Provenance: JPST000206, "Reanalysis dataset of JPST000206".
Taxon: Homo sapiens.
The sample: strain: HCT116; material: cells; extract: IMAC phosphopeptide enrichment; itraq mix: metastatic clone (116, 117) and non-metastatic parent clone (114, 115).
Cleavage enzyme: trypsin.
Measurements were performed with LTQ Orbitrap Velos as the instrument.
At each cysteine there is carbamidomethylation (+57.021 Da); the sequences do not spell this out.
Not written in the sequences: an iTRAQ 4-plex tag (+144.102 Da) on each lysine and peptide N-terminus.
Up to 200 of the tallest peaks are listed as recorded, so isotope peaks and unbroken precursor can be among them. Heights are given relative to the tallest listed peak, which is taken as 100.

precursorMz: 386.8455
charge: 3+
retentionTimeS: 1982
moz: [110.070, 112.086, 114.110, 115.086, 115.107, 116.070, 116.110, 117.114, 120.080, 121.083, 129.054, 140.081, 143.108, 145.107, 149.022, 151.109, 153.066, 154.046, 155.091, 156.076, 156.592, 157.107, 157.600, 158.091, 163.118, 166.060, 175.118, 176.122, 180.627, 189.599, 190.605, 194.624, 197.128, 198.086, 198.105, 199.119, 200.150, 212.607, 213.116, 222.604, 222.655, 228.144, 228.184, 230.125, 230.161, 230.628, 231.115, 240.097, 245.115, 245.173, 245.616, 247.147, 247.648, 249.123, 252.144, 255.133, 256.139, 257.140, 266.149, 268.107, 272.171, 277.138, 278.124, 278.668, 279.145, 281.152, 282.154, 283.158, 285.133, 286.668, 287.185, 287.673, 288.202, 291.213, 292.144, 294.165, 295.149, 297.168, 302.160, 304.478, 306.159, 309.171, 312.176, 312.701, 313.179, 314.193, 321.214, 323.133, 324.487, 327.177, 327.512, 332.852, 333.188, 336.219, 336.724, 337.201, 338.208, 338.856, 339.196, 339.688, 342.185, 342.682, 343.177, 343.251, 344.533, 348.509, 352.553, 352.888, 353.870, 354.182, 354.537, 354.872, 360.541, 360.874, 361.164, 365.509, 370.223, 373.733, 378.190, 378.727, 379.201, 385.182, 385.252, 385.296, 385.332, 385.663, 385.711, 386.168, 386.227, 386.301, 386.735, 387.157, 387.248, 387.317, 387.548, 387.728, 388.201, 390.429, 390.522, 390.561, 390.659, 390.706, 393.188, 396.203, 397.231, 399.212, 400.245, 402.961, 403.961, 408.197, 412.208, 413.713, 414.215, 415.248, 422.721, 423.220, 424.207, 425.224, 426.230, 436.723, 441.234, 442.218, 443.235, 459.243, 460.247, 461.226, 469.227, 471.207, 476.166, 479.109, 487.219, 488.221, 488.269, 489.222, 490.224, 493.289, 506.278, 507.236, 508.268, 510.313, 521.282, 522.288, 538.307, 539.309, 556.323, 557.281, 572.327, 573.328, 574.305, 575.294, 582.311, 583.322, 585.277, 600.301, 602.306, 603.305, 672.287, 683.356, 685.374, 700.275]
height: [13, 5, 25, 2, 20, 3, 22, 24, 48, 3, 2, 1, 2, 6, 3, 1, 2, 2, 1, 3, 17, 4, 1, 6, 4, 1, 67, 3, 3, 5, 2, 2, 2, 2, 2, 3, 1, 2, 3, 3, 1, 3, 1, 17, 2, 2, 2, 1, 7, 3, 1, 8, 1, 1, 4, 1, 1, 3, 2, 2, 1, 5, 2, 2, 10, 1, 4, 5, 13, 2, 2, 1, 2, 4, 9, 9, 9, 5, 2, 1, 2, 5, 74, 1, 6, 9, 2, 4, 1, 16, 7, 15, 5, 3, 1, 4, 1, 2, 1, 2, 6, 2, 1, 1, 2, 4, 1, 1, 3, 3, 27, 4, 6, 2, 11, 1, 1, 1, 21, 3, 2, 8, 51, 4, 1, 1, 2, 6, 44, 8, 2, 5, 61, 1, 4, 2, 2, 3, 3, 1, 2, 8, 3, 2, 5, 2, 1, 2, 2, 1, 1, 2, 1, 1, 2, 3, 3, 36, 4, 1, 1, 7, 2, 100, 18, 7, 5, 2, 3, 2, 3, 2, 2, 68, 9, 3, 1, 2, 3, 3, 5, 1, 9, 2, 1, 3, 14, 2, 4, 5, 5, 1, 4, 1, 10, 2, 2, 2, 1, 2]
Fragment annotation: 175.118 -> y1 +R, 312.176 -> y2 +H, 156.592 -> y2 2+, 459.243 -> y3 +F, 230.125 -> y3 2+, 572.327 -> y4 +L, 286.668 -> y4 2+, 292.144 -> b1 +M(+15.99), 700.275 -> b4 +S(+79.97)QL, 157.107 -> y1-H2O, 158.091 -> y1-NH3, 294.165 -> y2-H2O, 295.149 -> y2-NH3, 441.234 -> y3-H2O, 442.218 -> y3-NH3, 683.356 -> y5-NH3, 342.185 -> y5-NH3 2+, 361.164 -> b2-H3PO4, 489.222 -> b3-H3PO4, 602.306 -> b4-H3PO4, 672.287 -> a4, 354.182 -> precursor-H3PO4 3+, 365.509 -> precursor-CH4SO 3+, 257.140 -> internal FH-CO, 285.133 -> internal FH, 110.070 -> H immonium, 112.086 -> R-NH3 immonium, 120.080 -> F immonium, 145.107 -> tag ion, 114.110 -> tag reporter, 115.107 -> tag reporter, 116.110 -> tag reporter, 117.114 -> tag reporter, 121.083 -> F immonium isotope, 176.122 -> y1 isotope, 230.628 -> y3 2+ isotope, 313.179 -> y2 isotope, 342.682 -> y5-NH3 2+ isotope, 460.247 -> y3 isotope, 490.224 -> b3-H3PO4 isotope, 573.328 -> y4 isotope, 603.305 -> b4-H3PO4 isotope
Possible sequences:
* M(+15.99)S(+79.97)QLFHR | near certain, 99%
Calculated mass: 1157.5175 Da
Precursor error: -2.4 ppm
Intensity explained: 49%
Bond coverage: 5 of 6
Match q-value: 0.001
Protein: E3 ubiquitin-protein ligase TRIP12 (TRIP12, Q14669)
Location: 423-429
Species: Homo sapiens
Observed mass: 1157.515 Da
Order not fixed by the main ion series: S2-Q3